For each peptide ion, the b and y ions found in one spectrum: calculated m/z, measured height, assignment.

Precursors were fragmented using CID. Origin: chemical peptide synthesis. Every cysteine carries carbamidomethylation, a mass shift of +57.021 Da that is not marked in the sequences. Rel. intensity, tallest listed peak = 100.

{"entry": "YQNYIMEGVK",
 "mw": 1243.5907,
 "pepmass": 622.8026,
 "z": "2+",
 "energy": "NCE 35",
 "Mz": [246.181, 292.129, 303.203, 406.172, 432.245, 477.242, 541.271, 563.286, 569.235, 676.370, 682.320, 813.360, 839.433, 942.403, 953.476, 1081.535, 1098.492],
 "I": [1, 34, 5, 7, 7, 2, 9, 18, 10, 24, 4, 2, 21, 3, 100, 4, 7],
 "label": ["y2", "b2", "y3", "b3", "y4", "y8 2+", "y9 2+", "y5", "b4", "y6", "b5", "b6", "y7", "b7", "y8", "y9", "b9"]}

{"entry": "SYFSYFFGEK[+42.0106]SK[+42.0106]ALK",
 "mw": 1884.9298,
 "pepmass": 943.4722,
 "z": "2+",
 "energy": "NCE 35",
 "Mz": [331.234, 398.171, 485.203, 501.340, 546.308, 588.372, 619.843, 648.266, 649.790, 701.374, 744.890, 758.477, 778.359, 795.335, 813.877, 818.424, 870.419, 887.520, 899.956, 999.425, 1091.609, 1128.467, 1238.678, 1298.573, 1385.605, 1401.741, 1488.773, 1555.710, 1626.747, 1739.832],
 "I": [20, 7, 7, 34, 2, 63, 3, 8, 5, 3, 11, 50, 18, 22, 15, 47, 11, 30, 2, 7, 100, 16, 82, 25, 19, 19, 17, 16, 14, 36],
 "label": ["y3", "b3", "b4", "y4", "y9 2+", "y5", "y10 2+", "b5", "b10 2+", "y11 2+", "y12 2+", "y6", "b12 2+", "b6", "b13 2+", "y13 2+", "b14 2+", "y7", "y14 2+", "b8", "y9", "b9", "y10", "b10", "b11", "y11", "y12", "b12", "b13", "b14"]}

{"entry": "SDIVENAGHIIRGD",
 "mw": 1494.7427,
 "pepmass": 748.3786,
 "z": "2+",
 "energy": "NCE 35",
 "Mz": [316.150, 347.167, 384.212, 415.219, 419.730, 460.251, 462.215, 476.752, 518.757, 541.273, 544.261, 573.336, 575.299, 590.807, 647.349, 653.349, 658.304, 681.860, 704.863, 710.394, 729.341, 767.416, 786.363, 838.453, 923.422, 952.496, 1036.506, 1081.538, 1149.590, 1180.607, 1293.691],
 "I": [21, 38, 2, 14, 4, 63, 3, 10, 6, 23, 16, 60, 6, 49, 86, 100, 13, 97, 48, 61, 31, 89, 6, 47, 40, 78, 43, 73, 53, 20, 1],
 "label": ["b3", "y3", "y7 2+", "b4", "y8 2+", "y4", "b9 2+", "y9 2+", "b10 2+", "y10 2+", "b5", "y5", "b11 2+", "y11 2+", "y12 2+", "b12 2+", "b6", "b13 2+", "y13 2+", "y6", "b7", "y7", "b8", "y8", "b9", "y9", "b10", "y10", "b11", "y11", "y12"]}

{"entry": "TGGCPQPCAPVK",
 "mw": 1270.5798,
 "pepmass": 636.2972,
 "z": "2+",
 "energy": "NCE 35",
 "Mz": [216.098, 343.234, 376.129, 414.271, 448.737, 473.181, 528.752, 557.263, 574.302, 585.773, 601.240, 671.354, 799.413, 858.323, 896.466, 929.360, 1125.482],
 "I": [2, 14, 31, 5, 15, 1, 14, 6, 2, 2, 25, 64, 3, 4, 100, 13, 6],
 "label": ["b3", "y3", "b4", "y4", "y8 2+", "b5", "y9 2+", "y10 2+", "y5", "y11 2+", "b6", "y6", "y7", "b8", "y8", "b9", "b11"]}

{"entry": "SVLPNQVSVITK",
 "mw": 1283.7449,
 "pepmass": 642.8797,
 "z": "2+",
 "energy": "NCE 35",
 "Mz": [187.108, 248.160, 300.192, 361.245, 444.761, 460.313, 493.287, 511.287, 547.345, 549.830, 599.364, 738.414, 774.472, 888.515, 924.515, 985.568, 1037.599, 1098.652, 1138.647],
 "I": [2, 3, 10, 4, 1, 2, 100, 8, 7, 94, 2, 4, 2, 3, 3, 57, 4, 4, 2],
 "label": ["b2", "y2", "b3", "y3", "y8 2+", "y4", "y9 2+", "b5", "y5", "y10 2+", "y11 2+", "b7", "y7", "y8", "b9", "y9", "b10", "y10", "b11"]}

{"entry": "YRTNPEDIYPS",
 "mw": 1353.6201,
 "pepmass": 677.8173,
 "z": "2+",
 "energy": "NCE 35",
 "Mz": [203.103, 320.172, 366.166, 421.219, 495.238, 535.262, 576.770, 596.286, 625.296, 632.315, 761.358, 820.372, 876.385, 989.469, 1035.463, 1152.532],
 "I": [17, 1, 15, 1, 3, 5, 46, 2, 17, 3, 2, 3, 10, 36, 3, 100],
 "label": ["y2", "b2", "y3", "b3", "b8 2+", "b4", "b9 2+", "y10 2+", "b10 2+", "b5", "b6", "y7", "b7", "b8", "y9", "b9"]}

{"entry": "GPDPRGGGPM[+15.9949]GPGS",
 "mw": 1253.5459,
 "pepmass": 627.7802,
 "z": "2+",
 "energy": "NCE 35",
 "Mz": [260.124, 270.108, 317.146, 367.161, 469.711, 493.230, 498.222, 523.262, 546.748, 550.743, 561.234, 575.259, 580.284, 599.269, 618.255, 637.305, 675.277, 694.327, 732.298, 791.379, 888.399, 938.415, 985.452, 995.436, 1100.479],
 "I": [9, 11, 16, 5, 2, 100, 6, 7, 8, 3, 14, 38, 10, 2, 39, 4, 3, 9, 6, 3, 9, 28, 25, 28, 2],
 "label": ["y3", "b3", "y4", "b4", "b10 2+", "y11 2+", "b11 2+", "b5", "b12 2+", "y12 2+", "y6", "b13 2+", "b6", "y13 2+", "y7", "b7", "y8", "b8", "y9", "b9", "y10", "b10", "y11", "b11", "y12"]}

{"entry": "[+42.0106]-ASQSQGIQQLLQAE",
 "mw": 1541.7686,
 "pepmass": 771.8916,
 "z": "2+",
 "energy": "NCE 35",
 "Mz": [219.098, 329.146, 347.156, 416.178, 460.240, 544.236, 573.324, 601.258, 701.383, 714.342, 829.441, 842.400, 942.525, 970.459, 999.547, 1083.543, 1127.605, 1196.627, 1214.638, 1324.686, 1395.723],
 "I": [5, 26, 26, 19, 16, 14, 12, 35, 19, 60, 37, 8, 3, 24, 22, 76, 5, 100, 5, 46, 3],
 "label": ["y2", "b3", "y3", "b4", "y4", "b5", "y5", "b6", "y6", "b7", "y7", "b8", "y8", "b9", "y9", "b10", "y10", "b11", "y11", "b12", "b13"]}

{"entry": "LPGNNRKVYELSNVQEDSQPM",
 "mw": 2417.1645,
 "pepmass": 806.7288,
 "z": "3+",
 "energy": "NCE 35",
 "Mz": [247.111, 642.857, 686.373, 792.928, 856.958, 921.479, 978.992, 1022.508, 1086.538, 1104.521],
 "I": [11, 4, 2, 2, 7, 7, 11, 7, 100, 2],
 "label": ["y2", "b11 2+", "b12 2+", "b14 2+", "b15 2+", "b16 2+", "b17 2+", "b18 2+", "b19 2+", "y19 2+"]}